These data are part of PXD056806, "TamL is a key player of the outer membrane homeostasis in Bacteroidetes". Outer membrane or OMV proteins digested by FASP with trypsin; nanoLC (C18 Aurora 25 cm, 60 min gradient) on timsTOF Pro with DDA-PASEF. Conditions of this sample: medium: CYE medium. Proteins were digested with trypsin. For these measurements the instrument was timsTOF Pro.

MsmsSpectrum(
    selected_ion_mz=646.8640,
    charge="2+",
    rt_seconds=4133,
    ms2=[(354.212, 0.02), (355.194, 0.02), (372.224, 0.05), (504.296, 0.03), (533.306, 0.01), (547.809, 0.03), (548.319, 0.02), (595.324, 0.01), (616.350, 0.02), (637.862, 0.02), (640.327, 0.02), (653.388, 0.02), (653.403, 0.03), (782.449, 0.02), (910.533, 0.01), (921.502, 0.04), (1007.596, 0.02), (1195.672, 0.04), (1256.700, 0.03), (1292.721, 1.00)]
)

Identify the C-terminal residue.
Lysine, symbol K.

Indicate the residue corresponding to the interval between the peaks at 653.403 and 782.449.
Measured gap 129.046 versus residue mass 129.043: a match to glutamate (E).

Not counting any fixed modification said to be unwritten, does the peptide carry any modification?
No reportable modification.

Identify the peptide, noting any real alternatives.
PTSPKEPIAPGAK, probability 99%

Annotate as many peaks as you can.
354.212 y4-18 | 355.194 y4-17 | 372.224 y4 | 504.296 y10^2 | 547.809 y11^2 | 637.862 precursor-18^2 | 640.327 b6 | 653.403 y7 | 782.449 y8 | 910.533 y9 | 921.502 b9 | 1007.596 y10 | 1195.672 y12 | 1292.721 precursor

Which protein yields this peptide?
DUF1573 domain-containing protein (SAMN05444388_101189, A0A1M5FZN7), residues 79 to 91.

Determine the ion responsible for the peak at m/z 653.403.
m/z 653.403 is assigned as y7, that is, the last 7 residues (PIAPGAK), charge 1+.

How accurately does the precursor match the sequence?
The error is -0.1 ppm, given a calculated m/z of 646.8641.

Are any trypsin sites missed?
Missed cleavages: 1; C-terminal to K5.